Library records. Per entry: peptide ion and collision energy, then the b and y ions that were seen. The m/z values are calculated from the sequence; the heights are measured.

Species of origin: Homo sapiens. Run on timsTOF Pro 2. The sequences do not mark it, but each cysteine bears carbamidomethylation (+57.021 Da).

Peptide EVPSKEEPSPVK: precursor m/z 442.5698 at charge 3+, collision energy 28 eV
343.234/987 <y3>
500.769/993 <y9^2>
527.319/885 <y5>
541.298/656 <b5>
549.295/999 <y10^2>
656.361/470 <y6>
670.341/831 <b6>
785.404/541 <y7>
799.383/391 <b7>
913.499/259 <y8>
1000.531/632 <y9>

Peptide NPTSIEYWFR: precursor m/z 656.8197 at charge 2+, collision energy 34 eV
322.187/999 <y2>
508.267/792 <y3>
671.330/941 <y4>
800.373/689 <y5>
805.373/471 <b7>
913.457/993 <y6>
991.452/396 <b8>
1000.489/517 <y7>
1101.536/390 <y8>

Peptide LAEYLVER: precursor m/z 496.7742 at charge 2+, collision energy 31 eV
314.171/311 <b3>
403.230/544 <y3>
477.234/282 <b4>
516.314/809 <y4>
679.377/670 <y5>
808.420/624 <y6>
879.457/999 <y7>

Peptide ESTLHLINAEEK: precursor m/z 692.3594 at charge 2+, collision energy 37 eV
276.155/551 <y2>
318.130/605 <b3>
476.235/228 <y4>
568.273/999 <b5>
590.278/548 <y5>
681.357/377 <b6>
703.362/268 <y6>
794.441/294 <b7>
816.446/719 <y7>
953.505/468 <y8>
979.521/320 <b9>
1066.589/77 <y9>
1108.563/274 <b10>

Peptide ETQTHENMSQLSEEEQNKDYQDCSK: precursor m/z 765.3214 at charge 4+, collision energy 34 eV
394.175/599 <y3>
420.678/627 <b7^2>
486.198/801 <b8^2>
509.202/695 <y4>
522.227/536 <y8^2>
579.248/444 <y9^2>
593.743/792 <b10^2>
597.263/603 <b5>
637.261/526 <y5>
707.799/999 <y11^2>
726.305/502 <b6>
800.324/48 <y6>
836.841/459 <y13^2>
840.348/599 <b7>
880.357/874 <y14^2>
915.351/396 <y7>
936.899/647 <y15^2>
971.389/304 <b8>
1000.929/830 <y16^2>
1044.445/652 <y17^2>
1058.421/483 <b9>
1072.464/685 <b18^2>
1109.965/748 <y18^2>
1157.489/560 <y9>
1186.479/106 <b10>
1414.590/376 <y11>

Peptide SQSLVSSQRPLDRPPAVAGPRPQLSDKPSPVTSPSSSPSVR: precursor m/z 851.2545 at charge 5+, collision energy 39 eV
408.714/321 <y8^2>
545.304/646 <y5>
719.368/261 <y7>
727.889/452 <b13^2>
816.421/413 <y8>
817.405/53 <b8>
860.460/999 <b16^2>
903.453/374 <y9>
914.476/314 <y18^2>
1004.501/275 <y10>
1070.559/346 <b10>
1103.569/293 <y11>

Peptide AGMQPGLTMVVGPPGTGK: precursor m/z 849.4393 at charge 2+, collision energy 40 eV
260.106/466 <b3>
388.165/639 <b4>
459.256/764 <y5>
556.309/394 <y6>
613.330/322 <y7>
655.323/389 <b7>
712.399/999 <y8>
756.371/370 <b8>
811.467/288 <y9>
1043.555/572 <y11>
1156.639/485 <y12>
1310.714/384 <y14>

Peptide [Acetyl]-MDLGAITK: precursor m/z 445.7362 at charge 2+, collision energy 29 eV
248.160/489 <y2>
289.085/470 <b2>
361.245/263 <y3>
432.282/318 <y4>
489.303/907 <y5>
530.228/137 <b5>
602.387/402 <y6>
717.414/999 <y7>

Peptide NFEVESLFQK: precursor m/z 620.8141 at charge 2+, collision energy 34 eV
262.119/726 <b2>
391.161/803 <b3>
422.240/469 <y3>
490.230/999 <b4>
619.272/360 <b5>
622.356/494 <y5>
706.304/747 <b6>
751.398/834 <y6>
850.467/546 <y7>
979.509/561 <y8>

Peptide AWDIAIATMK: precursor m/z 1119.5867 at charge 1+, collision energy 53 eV
373.151/479 <b3>
379.201/999 <y3>
450.238/541 <y4>
486.235/369 <b4>
557.272/575 <b5>
634.359/634 <y6>
670.356/541 <b6>
747.443/516 <y7>
842.441/705 <b8>

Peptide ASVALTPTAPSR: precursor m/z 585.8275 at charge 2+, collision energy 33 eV
258.145/237 <b3>
329.182/80 <b4>
359.204/77 <y3>
430.241/112 <y4>
442.266/148 <b5>
531.289/187 <y5>
543.314/219 <b6>
628.341/999 <y6>
729.389/276 <y7>
812.451/84 <b9>
842.473/145 <y8>
909.504/88 <b10>
913.510/144 <y9>
1012.579/66 <y10>
1099.611/98 <y11>

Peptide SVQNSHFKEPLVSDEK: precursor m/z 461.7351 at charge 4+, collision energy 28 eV
391.182/451 <y3>
400.688/504 <b7^2>
478.214/971 <y4>
577.283/999 <y5>
577.783/514 <b10^2>
596.316/306 <y10^2>
653.300/442 <b6>
664.846/297 <y11^2>
690.367/334 <y6>
708.362/319 <y12^2>
727.375/492 <b13^2>
765.383/312 <y13^2>
787.420/254 <y7>
916.462/229 <y8>
1044.557/315 <y9>
1057.506/182 <b9>